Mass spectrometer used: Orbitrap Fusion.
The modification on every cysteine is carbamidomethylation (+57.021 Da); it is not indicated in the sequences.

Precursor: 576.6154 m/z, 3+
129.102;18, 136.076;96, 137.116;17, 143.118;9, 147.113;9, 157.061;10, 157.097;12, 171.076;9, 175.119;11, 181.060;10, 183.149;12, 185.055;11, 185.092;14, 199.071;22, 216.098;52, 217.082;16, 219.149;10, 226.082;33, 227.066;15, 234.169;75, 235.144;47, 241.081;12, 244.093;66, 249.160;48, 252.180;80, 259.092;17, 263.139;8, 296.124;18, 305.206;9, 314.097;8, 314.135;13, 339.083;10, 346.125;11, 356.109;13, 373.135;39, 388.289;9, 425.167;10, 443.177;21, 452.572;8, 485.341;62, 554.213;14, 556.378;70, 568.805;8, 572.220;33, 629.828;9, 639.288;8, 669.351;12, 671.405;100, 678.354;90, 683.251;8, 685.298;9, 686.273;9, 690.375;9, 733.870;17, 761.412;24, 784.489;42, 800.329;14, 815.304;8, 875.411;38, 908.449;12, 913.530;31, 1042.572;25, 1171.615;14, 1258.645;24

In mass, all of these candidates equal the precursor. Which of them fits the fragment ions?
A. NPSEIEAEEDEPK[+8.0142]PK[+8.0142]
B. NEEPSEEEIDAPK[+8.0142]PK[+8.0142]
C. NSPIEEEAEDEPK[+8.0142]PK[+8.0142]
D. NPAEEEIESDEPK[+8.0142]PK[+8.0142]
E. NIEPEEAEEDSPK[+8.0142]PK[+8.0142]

B, which is NEEPSEEEIDAPK[+8.0142]PK[+8.0142]. The number of matched b and y ions is 3 for A, 15 for B, 3 for C, 3 for D and 3 for E.

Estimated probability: 0.99
Peak labels:
137.116: y1-H2O
157.097: PS-CO internal
185.092: PS internal
199.071: SE-H2O internal
216.098: a2
217.082: SE internal
226.082: b2-H2O
227.066: b2-NH3
234.169: y2-H2O
241.081: EE-H2O internal
244.093: b2
252.180: y2
259.092: EE internal
296.124: EPS-H2O internal
305.206: APK[+8.0142] internal
314.135: EPS internal
346.125: SEE internal
356.109: b3-NH3
373.135: b3
388.289: y3
443.177: EEPS internal
452.572: y12 3+
485.341: y4
556.378: y5
572.220: PSEEE internal
629.828: y11 2+
669.351: y12-H2O 2+
671.405: y6
678.354: y12 2+
685.298: PSEEEI internal
733.870: y13-H2O 2+
784.489: y7
815.304: b7
913.530: y8
1042.572: y9
1171.615: y10
1258.645: y11